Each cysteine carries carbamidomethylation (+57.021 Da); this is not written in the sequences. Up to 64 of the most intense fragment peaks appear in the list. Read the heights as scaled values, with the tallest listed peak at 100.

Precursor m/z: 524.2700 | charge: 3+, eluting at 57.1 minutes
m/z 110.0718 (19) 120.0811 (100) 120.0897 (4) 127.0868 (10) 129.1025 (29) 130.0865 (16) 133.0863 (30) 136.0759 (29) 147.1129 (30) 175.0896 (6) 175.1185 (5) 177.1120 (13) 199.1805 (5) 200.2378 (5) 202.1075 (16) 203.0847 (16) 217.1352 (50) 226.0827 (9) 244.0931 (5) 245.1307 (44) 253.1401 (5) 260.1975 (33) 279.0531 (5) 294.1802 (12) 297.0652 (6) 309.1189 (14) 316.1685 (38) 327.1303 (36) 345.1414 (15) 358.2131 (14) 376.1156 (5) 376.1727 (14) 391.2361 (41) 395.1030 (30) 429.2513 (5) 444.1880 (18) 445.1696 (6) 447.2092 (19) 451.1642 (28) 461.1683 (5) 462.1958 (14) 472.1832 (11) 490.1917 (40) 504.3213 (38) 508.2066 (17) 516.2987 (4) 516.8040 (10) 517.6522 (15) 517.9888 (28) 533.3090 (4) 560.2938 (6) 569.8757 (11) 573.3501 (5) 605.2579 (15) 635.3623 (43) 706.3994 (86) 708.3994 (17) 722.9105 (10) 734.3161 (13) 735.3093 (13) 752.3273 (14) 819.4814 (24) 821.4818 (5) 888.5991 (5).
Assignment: ENTYPFLAMIMLK
Certainty: 99%
Modifications: none | Elemental formula: C73H115N15O19S2 | Monoisotopic mass: 1569.7935 Da | Precursor mass error: -3.4 ppm | Share of listed intensity explained: 68% | Cleavages seen: 11 of 12 | Protein's organism: Homo sapiens
Fragment assignments:
- immonium F, 120.0811
- y1-H2O, 129.1025
- y1-NH3, 130.0865
- immonium Y, 136.0759
- y1, 147.1129
- internal AM-CO, 175.0896
- internal AM, 203.0847
- internal PF-CO, 217.1352
- b2-H2O, 226.0827
- b2, 244.0931
- internal PF, 245.1307
- y2, 260.1975
- internal LAM, 316.1685
- b3-H2O, 327.1303
- b3, 345.1414
- internal PFL, 358.2131
- internal MIM, 376.1727
- y3, 391.2361
- internal PFLA, 429.2513
- internal AMIM, 447.2092
- b4-H2O, 490.1917
- y4, 504.3213
- b4, 508.2066
- internal PFLAM, 560.2938
- b5, 605.2579
- y5, 635.3623
- y6, 706.3994
- b6-H2O, 734.3161
- b6, 752.3273
- y7, 819.4814

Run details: Sample species: Homo sapiens. For digestion, trypsin was used. Fragmentation used: HCD.